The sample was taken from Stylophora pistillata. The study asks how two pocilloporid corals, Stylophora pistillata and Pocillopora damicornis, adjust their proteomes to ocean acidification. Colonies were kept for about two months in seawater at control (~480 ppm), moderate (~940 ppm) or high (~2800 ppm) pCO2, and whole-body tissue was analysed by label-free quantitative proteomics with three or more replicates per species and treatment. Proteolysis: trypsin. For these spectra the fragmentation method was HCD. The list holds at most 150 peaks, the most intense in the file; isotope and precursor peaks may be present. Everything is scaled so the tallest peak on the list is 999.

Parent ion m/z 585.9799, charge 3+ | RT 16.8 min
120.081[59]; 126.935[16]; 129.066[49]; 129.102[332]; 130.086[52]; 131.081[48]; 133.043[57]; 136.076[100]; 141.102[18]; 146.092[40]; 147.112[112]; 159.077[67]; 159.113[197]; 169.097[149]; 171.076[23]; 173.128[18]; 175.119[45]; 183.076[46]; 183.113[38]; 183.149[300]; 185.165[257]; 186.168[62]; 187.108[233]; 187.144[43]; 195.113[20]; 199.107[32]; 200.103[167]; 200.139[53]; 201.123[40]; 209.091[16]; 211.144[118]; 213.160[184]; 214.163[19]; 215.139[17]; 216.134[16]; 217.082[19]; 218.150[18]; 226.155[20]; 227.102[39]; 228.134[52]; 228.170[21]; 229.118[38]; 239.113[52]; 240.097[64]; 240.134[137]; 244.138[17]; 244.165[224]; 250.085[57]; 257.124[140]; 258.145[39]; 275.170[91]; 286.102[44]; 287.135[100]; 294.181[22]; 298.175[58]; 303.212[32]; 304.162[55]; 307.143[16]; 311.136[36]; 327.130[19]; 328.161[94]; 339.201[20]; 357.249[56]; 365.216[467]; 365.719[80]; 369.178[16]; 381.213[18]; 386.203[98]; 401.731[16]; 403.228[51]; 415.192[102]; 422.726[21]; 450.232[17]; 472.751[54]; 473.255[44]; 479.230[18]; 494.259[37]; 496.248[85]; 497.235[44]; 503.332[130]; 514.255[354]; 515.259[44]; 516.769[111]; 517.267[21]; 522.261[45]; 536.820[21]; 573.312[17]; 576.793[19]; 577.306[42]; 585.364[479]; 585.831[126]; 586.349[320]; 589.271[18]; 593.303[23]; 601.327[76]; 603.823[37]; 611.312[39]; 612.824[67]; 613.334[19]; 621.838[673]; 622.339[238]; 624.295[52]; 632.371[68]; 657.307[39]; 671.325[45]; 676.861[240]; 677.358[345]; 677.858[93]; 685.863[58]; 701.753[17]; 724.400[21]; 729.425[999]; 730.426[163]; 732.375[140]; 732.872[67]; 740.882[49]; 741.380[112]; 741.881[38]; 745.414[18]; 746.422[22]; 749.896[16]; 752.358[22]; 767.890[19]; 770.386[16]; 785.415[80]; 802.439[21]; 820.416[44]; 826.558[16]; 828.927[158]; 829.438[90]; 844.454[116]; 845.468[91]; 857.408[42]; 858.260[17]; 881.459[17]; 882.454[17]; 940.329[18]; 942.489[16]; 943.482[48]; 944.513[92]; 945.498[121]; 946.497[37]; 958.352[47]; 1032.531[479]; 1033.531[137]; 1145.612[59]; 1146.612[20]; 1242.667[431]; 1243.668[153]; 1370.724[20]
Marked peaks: [(729.425, "y6"), (621.838, "y11++"), (1032.531, "y9"), (365.216, "y6++"), (1242.667, "y11"), (677.358, "y12-NH3++"), (129.102, "y1-H2O"), (183.149, "internal-PI-CO"), (676.861, "y12-H2O++"), (622.339, "y11++ 13C"), (187.108, "b2"), (159.113, "a2"), (200.103, "internal-AQ"), (730.426, "y6 13C"), (828.927, "y15++"), (1243.668, "y11 13C"), (169.097, "b2-H2O"), (257.124, "internal-QQ"), (240.134, "b3-H2O"), (1033.531, "y9 13C"), (503.332, "y4"), (945.498, "y8"), (211.144, "internal-PI"), (844.454, "y7"), (147.112, "y1"), (741.380, "y13-NH3++"), (516.769, "y9++"), (415.192, "internal-SAQQ"), (287.135, "internal-SAQ"), (386.203, "b4"), (328.161, "internal-AQQ"), (677.858, "y12-NH3++ 13C"), (496.248, "b5-H2O"), (365.719, "y6++ 13C"), (785.415, "y14++"), (632.371, "y5"), (159.077, "internal-SA"), (1145.612, "y10"), (298.175, "internal-PIS"), (685.863, "y12++"), (130.086, "y1-NH3"), (131.081, "internal-SA-CO"), (497.235, "b5-NH3"), (820.416, "y15-NH3++"), (201.123, "internal-IS"), (227.102, "internal-PE"), (258.145, "b3"), (611.312, "b6"), (183.113, "internal-IS-H2O"), (741.881, "y13-NH3++ 13C"), (946.497, "y8 13C"), (199.107, "internal-PE-CO"), (303.212, "y2"), (593.303, "b6-H2O"), (422.726, "y7++"), (517.267, "y9++ 13C"), (724.400, "b7"), (1146.612, "y10 13C"), (1370.724, "y12"), (339.201, "internal-QPI"), (217.082, "internal-TD"), (173.128, "internal-IS-CO"), (573.312, "y10++"), (209.091, "internal-PE-H2O"), (749.896, "y13++"), (369.178, "b4-NH3")]
Proposed peptide: VSAQQPISTDPETVRK
Confidence: 99%
Not ruled out: none close
Theoretical neutral mass: 1754.9163 Da | Precursor error: +0.9 ppm | Protein: Microtubule-actin cross-linking factor 1, isoforms 1/2/3/5 (MACF1, A0A2B4SNH0) | Protein positions: 8322-8337 | Taxon: Stylophora pistillata | Order not fixed by the main ion series: T13-V14